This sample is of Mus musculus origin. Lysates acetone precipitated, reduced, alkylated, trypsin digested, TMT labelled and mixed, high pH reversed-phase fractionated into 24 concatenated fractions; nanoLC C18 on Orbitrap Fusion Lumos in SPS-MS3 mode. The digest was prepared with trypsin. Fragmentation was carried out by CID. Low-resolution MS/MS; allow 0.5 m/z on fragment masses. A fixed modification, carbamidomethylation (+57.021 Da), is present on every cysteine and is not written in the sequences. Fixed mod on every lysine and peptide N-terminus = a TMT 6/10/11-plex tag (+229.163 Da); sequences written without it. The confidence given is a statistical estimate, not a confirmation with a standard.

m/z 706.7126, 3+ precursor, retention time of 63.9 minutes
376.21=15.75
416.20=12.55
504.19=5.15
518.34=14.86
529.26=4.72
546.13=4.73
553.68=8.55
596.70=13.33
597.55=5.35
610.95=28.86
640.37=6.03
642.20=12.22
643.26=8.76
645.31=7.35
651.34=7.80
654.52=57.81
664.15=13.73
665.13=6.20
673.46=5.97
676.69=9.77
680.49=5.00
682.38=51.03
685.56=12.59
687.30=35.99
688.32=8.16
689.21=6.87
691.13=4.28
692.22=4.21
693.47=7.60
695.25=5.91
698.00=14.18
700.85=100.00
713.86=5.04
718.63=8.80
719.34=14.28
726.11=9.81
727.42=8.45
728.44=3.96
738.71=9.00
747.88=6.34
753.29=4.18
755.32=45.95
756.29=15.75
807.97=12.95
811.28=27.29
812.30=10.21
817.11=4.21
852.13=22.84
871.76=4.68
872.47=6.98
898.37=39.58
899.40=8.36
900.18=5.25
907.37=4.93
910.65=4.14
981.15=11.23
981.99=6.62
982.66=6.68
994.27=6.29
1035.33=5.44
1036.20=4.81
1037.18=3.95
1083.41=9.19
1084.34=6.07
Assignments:
y1 376.21
y2 504.19
y3 664.15
y4 811.28
y5 898.37
y6 1035.33
y6(2+) 518.34
y7(2+) 553.68
y9(2+) 682.38
y10(2+) 738.71
y12(2+) 852.13
b2 416.20
b3 529.26
b4 642.20
b5 755.32
b8 1083.41
b9(2+) 610.95
b10(2+) 654.52
b12(2+) 807.97
b13(2+) 871.76
parent-H2O(3+) 700.85
y3 iso1 665.13
b5 iso1 756.29
y4 iso1 812.30
y5 iso1 899.40
b8 iso1 1084.34
Candidate: ADLILPCAHSFCQK
Estimated confidence: high
Other contenders: n/a
Mods: only the fixed ones; Formula: C88[13C]8H154N22[15N]2O25S2; Calculated mass: 2117.1167 Da; Precursor mass error: -0.4 ppm; Intensity explained: 65%; Bonds covered: 11 of 13; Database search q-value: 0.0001; Precursor neutral mass: 2117.116 Da